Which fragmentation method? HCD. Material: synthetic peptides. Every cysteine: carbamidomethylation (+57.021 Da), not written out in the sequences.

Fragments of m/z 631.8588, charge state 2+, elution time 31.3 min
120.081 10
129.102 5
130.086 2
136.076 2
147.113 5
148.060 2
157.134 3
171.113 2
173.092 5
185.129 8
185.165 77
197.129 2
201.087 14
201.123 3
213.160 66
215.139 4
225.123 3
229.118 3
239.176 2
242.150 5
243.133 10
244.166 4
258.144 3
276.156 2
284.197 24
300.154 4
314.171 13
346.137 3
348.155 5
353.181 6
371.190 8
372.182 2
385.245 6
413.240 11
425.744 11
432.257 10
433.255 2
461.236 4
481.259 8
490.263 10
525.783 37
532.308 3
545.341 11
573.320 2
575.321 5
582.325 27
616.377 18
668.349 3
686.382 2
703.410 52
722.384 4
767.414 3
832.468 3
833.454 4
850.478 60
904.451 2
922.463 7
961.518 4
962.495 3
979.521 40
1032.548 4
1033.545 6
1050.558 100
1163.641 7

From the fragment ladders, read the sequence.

The precursor appears at m/z 631.8588 with charge 2+; its neutral mass is 1261.703 Da.

y-ion ladder, read starting at the C-terminus, from H2O plus a proton (19.018):
y1 147.113: +128.095 = K
y2 276.156: +129.043 = E
y3 432.257: +156.101 = R
y4 545.341: +113.084 = L/I
y5 616.377: +71.036 = A
y6 703.410: +87.033 = S
y7 850.478: +147.068 = F
y8 979.521: +129.043 = E
y9 1050.558: +71.037 = A
y10 1163.641: +113.083 = L/I
Subtract the last y ion from the whole peptide (MH+): 99.07 = V

Series: b; read from: N-terminus; start: a proton (1.007):
b2 213.160: +212.153 = a gap, perhaps L/I + V
b3 284.197: +71.037 = A
b4 413.240: +129.043 = E

Peptide: VLAEFSAIREK | calculated mass: 1261.703 Da. The ladders do not distinguish L from I.

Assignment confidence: 0.99
What each peak is: {"immonium F": 120.081, "y1-18": 129.102, "y1-17": 130.086, "y1": 147.113, "internal-LA-28": 157.134, "internal-AE-28": 173.092, "internal-LA": 185.129, "a2": 185.165, "internal-AE": 201.087, "b2": 213.160, "y2-18": 258.144, "y2": 276.156, "b3": 284.197, "internal-LAE": 314.171, "internal-AEF": 348.155, "a4": 385.245, "b4": 413.240, "y7^2": 425.744, "y3": 432.257, "internal-LAEF": 461.236, "y8-18^2": 481.259, "y8^2": 490.263, "y9^2": 525.783, "y4": 545.341, "y10-18^2": 573.320, "y10^2": 582.325, "y5": 616.377, "y6-17": 686.382, "y6": 703.410, "y7-18": 832.468, "y7-17": 833.454, "y7": 850.478, "y8-18": 961.518, "y8-17": 962.495, "y8": 979.521, "y9-18": 1032.548, "y9": 1050.558, "y10": 1163.641}